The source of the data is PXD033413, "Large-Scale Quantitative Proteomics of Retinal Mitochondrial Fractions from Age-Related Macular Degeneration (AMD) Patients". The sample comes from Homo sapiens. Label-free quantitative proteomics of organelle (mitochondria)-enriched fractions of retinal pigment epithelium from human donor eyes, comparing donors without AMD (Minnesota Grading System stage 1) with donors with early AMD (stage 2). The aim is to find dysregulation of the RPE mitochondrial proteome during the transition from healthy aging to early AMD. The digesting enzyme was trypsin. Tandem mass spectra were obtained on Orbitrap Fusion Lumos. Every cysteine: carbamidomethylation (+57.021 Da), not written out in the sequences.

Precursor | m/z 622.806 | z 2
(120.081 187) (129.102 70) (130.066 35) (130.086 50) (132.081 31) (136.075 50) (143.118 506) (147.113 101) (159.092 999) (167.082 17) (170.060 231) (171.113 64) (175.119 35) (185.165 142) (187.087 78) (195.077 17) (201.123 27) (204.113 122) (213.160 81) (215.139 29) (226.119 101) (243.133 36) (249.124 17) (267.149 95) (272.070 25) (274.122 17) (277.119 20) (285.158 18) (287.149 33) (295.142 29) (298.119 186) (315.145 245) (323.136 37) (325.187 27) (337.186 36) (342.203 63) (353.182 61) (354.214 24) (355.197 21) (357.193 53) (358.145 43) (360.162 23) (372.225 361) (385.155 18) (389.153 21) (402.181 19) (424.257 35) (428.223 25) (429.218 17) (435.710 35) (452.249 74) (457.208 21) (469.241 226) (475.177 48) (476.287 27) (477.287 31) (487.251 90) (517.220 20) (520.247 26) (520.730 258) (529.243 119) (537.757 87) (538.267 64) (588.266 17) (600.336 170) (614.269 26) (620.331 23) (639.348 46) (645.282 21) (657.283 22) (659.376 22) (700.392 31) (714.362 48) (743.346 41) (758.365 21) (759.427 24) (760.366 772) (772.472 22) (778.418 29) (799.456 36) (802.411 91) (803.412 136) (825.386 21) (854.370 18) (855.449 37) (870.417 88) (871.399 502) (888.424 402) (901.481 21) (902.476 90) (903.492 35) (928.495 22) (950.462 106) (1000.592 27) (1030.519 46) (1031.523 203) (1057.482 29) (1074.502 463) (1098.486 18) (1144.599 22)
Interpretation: GIWQCLS[Formyl]PQK [very likely, 90%]
Mods: formylation on S7
Molecular formula: C55H85N15O16S
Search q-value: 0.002
From protein: RPE-retinal G protein-coupled receptor (RGR, P47804)
Position in protein: 275-284
Organism: Homo sapiens
Neutral mass: 1243.597 Da
Order taken from the database: G1-I2, P8-Q9
Matched peaks: 129.102 (y1-H2O), 130.086 (y1-NH3), 143.118 (a2), 147.113 (y1), 159.092 (imm(W)), 171.113 (b2), 226.119 (PQ internal), 274.122 (CL internal), 287.149 (WQ-CO internal), 315.145 (WQ internal), 354.214 (y3-H2O), 355.197 (y3-NH3), 357.193 (b3), 372.225 (y3), 402.181 (QCL internal), 435.710 (y7-H2O^2), 469.241 (y4-H2O), 475.177 (WQC internal), 487.251 (y4), 529.243 (y8-NH3^2), 537.757 (y8^2), 600.336 (y5), 645.282 (b5), 743.346 (y6-NH3), 758.365 (b6), 760.366 (y6), 870.417 (y7-H2O), 871.399 (y7-NH3), 888.424 (y7), 1057.482 (y8-NH3), 1074.502 (y8)